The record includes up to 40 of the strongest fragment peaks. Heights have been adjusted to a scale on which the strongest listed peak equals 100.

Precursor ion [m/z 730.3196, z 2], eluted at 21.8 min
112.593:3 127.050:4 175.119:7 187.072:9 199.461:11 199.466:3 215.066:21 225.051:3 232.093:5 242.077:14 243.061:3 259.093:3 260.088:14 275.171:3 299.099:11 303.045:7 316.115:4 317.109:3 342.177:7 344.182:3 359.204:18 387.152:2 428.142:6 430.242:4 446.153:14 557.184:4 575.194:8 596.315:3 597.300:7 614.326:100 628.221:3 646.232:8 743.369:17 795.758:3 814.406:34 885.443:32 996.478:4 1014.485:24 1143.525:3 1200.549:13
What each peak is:
- y1 +R, 175.119
- y3 +PS, 359.204
- y4 +A, 430.242
- y6 +PS, 614.326
- y7 +E, 743.369
- y8 +A, 814.406
- y9 +A, 885.443
- y10 +E, 1014.485
- y11 +E, 1143.525
- y12 +G, 1200.549
- b2 +[+57.0215]-DS, 260.088
- b3 +G, 317.109
- b4 +E, 446.153
- b5 +E, 575.194
- b6 +A, 646.232
- y3-NH3, 342.177
- y6-H2O, 596.315
- y6-NH3, 597.300
- y10-H2O, 996.478
- b2-H2O, 242.077
- b3-H2O, 299.099
- b4-H2O, 428.142
- b5-H2O, 557.184
- b6-H2O, 628.221
- a2, 232.093
- int(GE), 187.072
- int(EE), 259.093
- int(GEE), 316.115
- int(GEEA), 387.152
Assignment: [+57.0215]-DSGEEAAEPSAPSR (possible, 50%) or D[+57.0215]SGEEAAEPSAPSR (unlikely, 15%)
Too few site-determining ions to place the modification firmly.
Neutral mass: 1458.625 Da

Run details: Material from Homo sapiens was analysed. Experimental condition: strain: U2OS expressing HA-RelA; material: HA-RelA immunoprecipitate from cell lysate; genotype: stable HA-RelA expression; extract: TiO2 phosphopeptide enrichment; medium: DMEM with 10% fetal bovine serum. Digestion protease: trypsin. The mass spectrometer used was Q Exactive HF, with CID as the fragmentation method.